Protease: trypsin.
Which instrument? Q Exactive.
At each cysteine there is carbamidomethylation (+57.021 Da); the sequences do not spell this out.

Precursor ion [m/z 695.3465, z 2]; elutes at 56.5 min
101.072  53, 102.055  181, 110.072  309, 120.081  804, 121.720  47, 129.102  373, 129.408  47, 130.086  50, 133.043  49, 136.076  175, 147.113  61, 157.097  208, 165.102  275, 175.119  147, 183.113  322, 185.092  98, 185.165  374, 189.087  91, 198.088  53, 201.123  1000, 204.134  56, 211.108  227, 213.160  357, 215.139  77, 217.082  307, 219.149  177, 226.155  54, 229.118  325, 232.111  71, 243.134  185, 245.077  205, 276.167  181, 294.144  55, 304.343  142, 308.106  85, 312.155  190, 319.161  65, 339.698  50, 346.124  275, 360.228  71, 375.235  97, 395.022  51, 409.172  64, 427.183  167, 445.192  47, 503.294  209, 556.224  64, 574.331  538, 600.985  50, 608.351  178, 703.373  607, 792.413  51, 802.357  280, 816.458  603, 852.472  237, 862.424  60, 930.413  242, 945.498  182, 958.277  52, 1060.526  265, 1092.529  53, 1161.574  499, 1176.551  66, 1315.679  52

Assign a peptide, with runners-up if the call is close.
EVTDELEAQVTR - very high, 99%

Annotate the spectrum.
101.072 immonium Q | 102.055 a1 | 175.119 y1 | 189.087 internal-TD-CO | 201.123 a2 | 211.108 b2-H2O | 215.139 internal-EL-CO | 217.082 internal-TD | 229.118 b2 | 243.134 internal-EL | 245.077 internal-DE | 276.167 y2 | 312.155 b3-H2O | 346.124 internal-TDE | 375.235 y3 | 427.183 b4-H2O | 445.192 b4 | 503.294 y4 | 556.224 b5-H2O | 574.331 y5 | 703.373 y6 | 816.458 y7 | 945.498 y8 | 1060.526 y9 | 1161.574 y10